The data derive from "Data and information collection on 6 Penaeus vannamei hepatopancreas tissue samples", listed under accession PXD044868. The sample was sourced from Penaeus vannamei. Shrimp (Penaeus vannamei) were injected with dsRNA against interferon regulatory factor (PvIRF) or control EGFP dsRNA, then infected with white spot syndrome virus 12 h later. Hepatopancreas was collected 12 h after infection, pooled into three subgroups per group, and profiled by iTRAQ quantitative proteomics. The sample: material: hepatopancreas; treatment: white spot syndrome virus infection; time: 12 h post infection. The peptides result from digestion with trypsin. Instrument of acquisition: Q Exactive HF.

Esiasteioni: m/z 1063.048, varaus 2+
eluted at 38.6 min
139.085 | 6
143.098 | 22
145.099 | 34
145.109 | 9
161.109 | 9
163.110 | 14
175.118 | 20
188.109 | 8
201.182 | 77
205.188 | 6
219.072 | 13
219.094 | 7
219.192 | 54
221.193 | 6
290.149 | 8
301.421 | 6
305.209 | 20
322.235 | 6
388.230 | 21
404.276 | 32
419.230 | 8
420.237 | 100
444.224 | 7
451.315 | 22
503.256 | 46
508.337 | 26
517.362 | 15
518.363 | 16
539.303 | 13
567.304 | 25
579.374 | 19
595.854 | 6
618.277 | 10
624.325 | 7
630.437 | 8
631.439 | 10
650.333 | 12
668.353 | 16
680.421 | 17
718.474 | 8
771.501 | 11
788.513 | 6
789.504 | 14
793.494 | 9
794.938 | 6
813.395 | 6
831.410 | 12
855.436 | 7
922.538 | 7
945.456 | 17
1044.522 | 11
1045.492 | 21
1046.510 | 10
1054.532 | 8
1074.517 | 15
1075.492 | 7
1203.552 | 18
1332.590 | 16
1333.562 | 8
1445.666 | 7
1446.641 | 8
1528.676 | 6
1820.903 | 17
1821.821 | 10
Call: (+304.21)-DFTYNEEELTAGK(+304.21)
Probability correct: 99%
Close rivals: nothing close
PTMs: an iTRAQ 8-plex tag on the N-terminus and an iTRAQ 8-plex tag on K13
Calculated mass: 2124.0836 Da
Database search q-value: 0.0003
Protein: V-type proton ATPase subunit C (C7M84_021930, A0A423U854)
Residues: 252-264
Protein's organism: Penaeus vannamei
Assigned peaks: tag ion at 305.209; b1 at 420.237; y1 at 451.315; y2 at 508.337; b2 at 567.304; y3 at 579.374; b3 at 668.353; y4 at 680.421; b4 at 831.410; y6 at 922.538; b5 at 945.456; parent-NH3^2+ at 1054.532; b8 at 1332.590; b9 at 1445.666